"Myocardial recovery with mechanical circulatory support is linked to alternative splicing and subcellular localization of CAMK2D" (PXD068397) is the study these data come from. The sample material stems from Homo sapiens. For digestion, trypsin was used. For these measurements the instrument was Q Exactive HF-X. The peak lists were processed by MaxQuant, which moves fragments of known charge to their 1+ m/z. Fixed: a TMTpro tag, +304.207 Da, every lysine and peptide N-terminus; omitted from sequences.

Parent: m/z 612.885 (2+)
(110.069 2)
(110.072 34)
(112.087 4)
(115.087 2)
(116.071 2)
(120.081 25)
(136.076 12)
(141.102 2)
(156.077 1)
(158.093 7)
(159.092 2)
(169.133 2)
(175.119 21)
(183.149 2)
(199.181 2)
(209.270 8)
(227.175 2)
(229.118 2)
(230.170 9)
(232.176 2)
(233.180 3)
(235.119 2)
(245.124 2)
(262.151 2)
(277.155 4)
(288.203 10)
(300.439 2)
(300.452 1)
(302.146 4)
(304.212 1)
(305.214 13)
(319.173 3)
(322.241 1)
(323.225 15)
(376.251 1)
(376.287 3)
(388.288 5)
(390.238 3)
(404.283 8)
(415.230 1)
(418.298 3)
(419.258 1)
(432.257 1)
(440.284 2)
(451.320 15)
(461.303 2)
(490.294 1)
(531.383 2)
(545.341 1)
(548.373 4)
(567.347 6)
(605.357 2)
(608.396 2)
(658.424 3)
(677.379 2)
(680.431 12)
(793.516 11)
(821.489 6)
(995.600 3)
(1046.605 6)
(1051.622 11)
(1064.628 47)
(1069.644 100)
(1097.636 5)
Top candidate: VYLLIGSR (0.99)
PTMs: only the fixed ones
Share of listed intensity explained: 26%
Bond coverage: 7 of 7
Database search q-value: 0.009
From protein: Olfactomedin-like protein 1 (OLFML1, Q6UWY5)
Organism: Homo sapiens
Precursor neutral mass: 1223.755 Da
Residues whose order the peaks leave open: none
Peaks accounted for: [(175.119, "y1"), (262.151, "y2"), (319.173, "y3"), (432.257, "y4"), (545.341, "y5"), (658.424, "y6"), (821.489, "y7"), (404.283, "b1"), (567.347, "b2"), (680.431, "b3"), (793.516, "b4"), (158.093, "y1-NH3"), (245.124, "y2-NH3"), (302.146, "y3-NH3"), (415.230, "y4-NH3"), (376.287, "a1"), (390.238, "int(YLL)"), (112.087, "immonium R-NH3"), (136.076, "immonium Y"), (305.214, "tag ion")]